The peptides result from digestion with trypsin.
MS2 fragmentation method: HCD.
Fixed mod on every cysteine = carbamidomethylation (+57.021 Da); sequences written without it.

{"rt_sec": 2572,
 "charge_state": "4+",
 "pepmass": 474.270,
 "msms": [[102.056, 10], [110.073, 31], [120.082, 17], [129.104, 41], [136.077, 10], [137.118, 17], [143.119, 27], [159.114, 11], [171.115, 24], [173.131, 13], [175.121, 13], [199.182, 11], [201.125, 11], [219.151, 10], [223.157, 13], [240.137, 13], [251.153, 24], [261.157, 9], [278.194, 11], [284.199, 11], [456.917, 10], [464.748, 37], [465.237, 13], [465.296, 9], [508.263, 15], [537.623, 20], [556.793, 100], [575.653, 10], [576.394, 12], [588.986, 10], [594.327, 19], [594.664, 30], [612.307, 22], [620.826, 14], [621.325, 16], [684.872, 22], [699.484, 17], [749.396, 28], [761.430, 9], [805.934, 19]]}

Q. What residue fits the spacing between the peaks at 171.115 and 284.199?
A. The step is 113.084; leucine or isoleucine (L/I) has residue mass 113.084 and matches it.

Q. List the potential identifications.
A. {"LGILEKQPSPEEIRER": 0.99}

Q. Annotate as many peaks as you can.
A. 102.056 (immonium E), 143.119 (a(2)), 171.115 (b(2)), 175.121 (y(1)), 284.199 (b(3)), 456.917 (y(11)^3+), 464.748 (y(7)^2+), 508.263 (y(8)^2+), 537.623 (y(13)^3+), 556.793 (y(9)^2+), 594.327 (y(15)^3+), 594.664 (y(15)^3+ isotope), 612.307 (y(10)-NH3^2+), 620.826 (y(10)^2+), 621.325 (y(10)^2+ isotope), 684.872 (y(11)^2+), 749.396 (y(12)^2+), 805.934 (y(13)^2+)

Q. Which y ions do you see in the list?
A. y1, y7, y8, y9, y10, y11, y12, y13 and y15.

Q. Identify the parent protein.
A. Protein PRRC2C (PRRC2C, Q9Y520), residues 492 to 507.

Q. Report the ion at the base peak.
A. The signal at m/z 556.793 corresponds to y(9)^2+, namely the last 9 residues (PSPEEIRER), charge 2+.